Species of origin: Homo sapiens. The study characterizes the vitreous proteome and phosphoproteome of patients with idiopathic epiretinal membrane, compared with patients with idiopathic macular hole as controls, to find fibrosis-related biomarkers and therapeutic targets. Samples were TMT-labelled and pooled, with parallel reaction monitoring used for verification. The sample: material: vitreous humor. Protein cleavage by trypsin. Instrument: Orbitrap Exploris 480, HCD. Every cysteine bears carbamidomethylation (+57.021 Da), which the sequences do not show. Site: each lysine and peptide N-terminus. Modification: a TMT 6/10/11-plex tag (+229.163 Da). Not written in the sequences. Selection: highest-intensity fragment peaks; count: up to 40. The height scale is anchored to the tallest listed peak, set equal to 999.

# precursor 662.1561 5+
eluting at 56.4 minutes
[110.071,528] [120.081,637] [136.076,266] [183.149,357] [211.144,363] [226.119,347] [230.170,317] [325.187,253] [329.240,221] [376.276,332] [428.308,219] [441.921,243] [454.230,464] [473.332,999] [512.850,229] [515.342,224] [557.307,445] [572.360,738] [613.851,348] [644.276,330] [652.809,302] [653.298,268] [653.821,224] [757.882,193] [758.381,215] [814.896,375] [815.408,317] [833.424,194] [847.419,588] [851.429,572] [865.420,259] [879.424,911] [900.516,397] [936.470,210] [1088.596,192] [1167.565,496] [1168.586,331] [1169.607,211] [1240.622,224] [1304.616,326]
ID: VVSM[Oxidation]DENFHPLNELIPLVYIQDPK + a sodium ion in place of a proton (+21.982 Da) (site open)
Match confidence: probable, 90%
Organism: Homo sapiens; Measured neutral mass: 3305.744 Da
Matched peaks: 110.07 (imm H) | 120.08 (imm F) | 136.08 (imm Y) | 183.15 (int. PL-CO) | 211.14 (int. PL) | 230.17 (whole tag) | 325.19 (int. PLN) | 329.24 (b1) | 376.28 (y1) | 428.31 (b2) | 454.23 (int. PLNE) | 473.33 (y2) | 515.34 (b3) | 557.31 (y7^2) | 613.85 (y8^2) | 652.81 (b9^2) | 757.88 (b11^2) | 758.38 (b11^2 M+1) | 814.90 (b12^2) | 879.42 (b13^2) | 1167.57 (b8) | 1240.62 (b9-CH4SO) | 1304.62 (b9)